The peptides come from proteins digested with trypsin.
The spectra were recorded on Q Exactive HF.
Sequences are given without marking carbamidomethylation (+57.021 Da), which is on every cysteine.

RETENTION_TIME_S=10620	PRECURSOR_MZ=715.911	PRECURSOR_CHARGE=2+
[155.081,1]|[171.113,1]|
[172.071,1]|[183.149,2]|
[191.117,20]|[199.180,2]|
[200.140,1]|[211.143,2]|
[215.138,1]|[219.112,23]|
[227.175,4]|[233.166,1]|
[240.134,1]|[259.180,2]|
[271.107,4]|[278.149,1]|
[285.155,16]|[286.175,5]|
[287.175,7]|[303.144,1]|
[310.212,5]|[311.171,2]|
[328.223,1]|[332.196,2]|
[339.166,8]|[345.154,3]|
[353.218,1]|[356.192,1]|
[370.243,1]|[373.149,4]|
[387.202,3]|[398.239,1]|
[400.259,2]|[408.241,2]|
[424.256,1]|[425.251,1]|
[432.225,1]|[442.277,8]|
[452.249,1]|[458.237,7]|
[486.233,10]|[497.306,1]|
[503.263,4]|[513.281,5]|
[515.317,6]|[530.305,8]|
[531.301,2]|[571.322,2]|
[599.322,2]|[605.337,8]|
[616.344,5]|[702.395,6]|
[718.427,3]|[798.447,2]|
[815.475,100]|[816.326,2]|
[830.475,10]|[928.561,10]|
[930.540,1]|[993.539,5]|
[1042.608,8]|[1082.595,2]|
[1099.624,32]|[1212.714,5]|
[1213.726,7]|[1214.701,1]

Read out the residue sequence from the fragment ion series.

The precursor at m/z 715.911 with charge 2+ has a neutral mass of 1429.807 Da.

Reading the y ions from the C-terminus, with water plus a proton (19.018) as the start:
y 286.175: +267.157 = an unresolved gap
y 442.277: +156.102 = R
y 605.337: +163.060 = Y
y 718.427: +113.090 = L/I
y 815.475: +97.048 = P
y 928.561: +113.086 = L/I
y 1042.608: +114.047 = N
y 1099.624: +57.016 = G
y 1212.714: +113.090 = L/I
From the last y ion up to MH+: 218.10 = a gap that could be A + F

b ions, from the N-terminus, starting at a proton (1.007):
b2 219.112: +218.105 = a gap that could be A + F
b3 332.196: +113.084 = L/I
b5 503.263: +171.067 = a gap that could be G + N
b6 616.344: +113.081 = L/I

Partial sequence: [218.105]LGNLPLYR[267.157]. Each L may be isoleucine.

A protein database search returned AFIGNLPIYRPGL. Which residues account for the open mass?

218.105: AF, 218.106 by calculation
267.157: PGL, 267.158 by calculation
The peptide's calculated mass is 1429.808 Da.

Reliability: 99%
Labelled peaks:
- PG internal, 155.081
- y2-H2O, 171.113
- GN internal, 172.071
- LP-CO internal, 183.149
- a2, 191.117
- LP internal, 211.143
- b2, 219.112
- IGN internal, 285.155
- y3, 286.175
- b3, 332.196
- IGNL internal, 398.239
- y7++, 408.241
- y4-NH3, 425.251
- FIGN internal, 432.225
- y4, 442.277
- b5-NH3, 486.233
- b5, 503.263
- PIYR internal, 530.305
- b6-NH3, 599.322
- y5, 605.337
- b6, 616.344
- y6, 718.427
- y7-NH3, 798.447
- y7, 815.475
- y8, 928.561
- y9, 1042.608
- y10-NH3, 1082.595
- y10, 1099.624
- y11, 1212.714
- y11 13C, 1213.726